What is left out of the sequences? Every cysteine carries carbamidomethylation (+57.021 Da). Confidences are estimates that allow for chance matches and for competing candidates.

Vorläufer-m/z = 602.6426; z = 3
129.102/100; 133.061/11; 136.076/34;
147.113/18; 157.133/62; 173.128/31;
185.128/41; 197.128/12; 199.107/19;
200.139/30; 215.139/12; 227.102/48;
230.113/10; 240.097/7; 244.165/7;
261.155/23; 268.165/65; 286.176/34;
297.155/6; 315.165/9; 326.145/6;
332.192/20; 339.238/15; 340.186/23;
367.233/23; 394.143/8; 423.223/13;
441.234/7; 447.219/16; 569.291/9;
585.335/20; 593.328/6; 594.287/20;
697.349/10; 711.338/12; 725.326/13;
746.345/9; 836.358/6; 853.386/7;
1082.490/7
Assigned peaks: 133.061 -> y1, 261.155 -> y2, 332.192 -> y3, 447.219 -> y4, 594.287 -> y5, 725.326 -> y6, 853.386 -> y7, 1082.490 -> y9, 711.338 -> y12^2, 185.128 -> b2, 286.176 -> b3, 315.165 -> y3-NH3, 836.358 -> y7-NH3, 268.165 -> b3-H2O, 367.233 -> b4-H2O, 593.328 -> b6-H2O, 157.133 -> a2, 197.128 -> internal-VP, 199.107 -> internal-PE-CO, 200.139 -> internal-AK, 215.139 -> internal-LT, 227.102 -> internal-PE, 230.113 -> internal-TQ, 340.186 -> internal-PEL, 394.143 -> internal-MFD, 441.234 -> internal-PELT, 569.291 -> internal-PELTQ, 697.349 -> internal-PELTQQ
Potential peptides:
#1 ALTVPELTQQMFDAKN, near certain
Elemental formula: C79H128N20O26S | Error: +1.7 ppm | Intensity explained: 68% | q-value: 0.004 | Measured neutral mass: 1804.906 Da | Stretches of unproven order: A1-L2, P5-L7, T8-Q9

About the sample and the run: In terms of species, the sample is from Bos taurus. Recorded for this sample: material: rumen fluid; extract: SDS lysate, in-gel tryptic digest. Protein digestion was performed with trypsin. Which instrument? Q Exactive HF.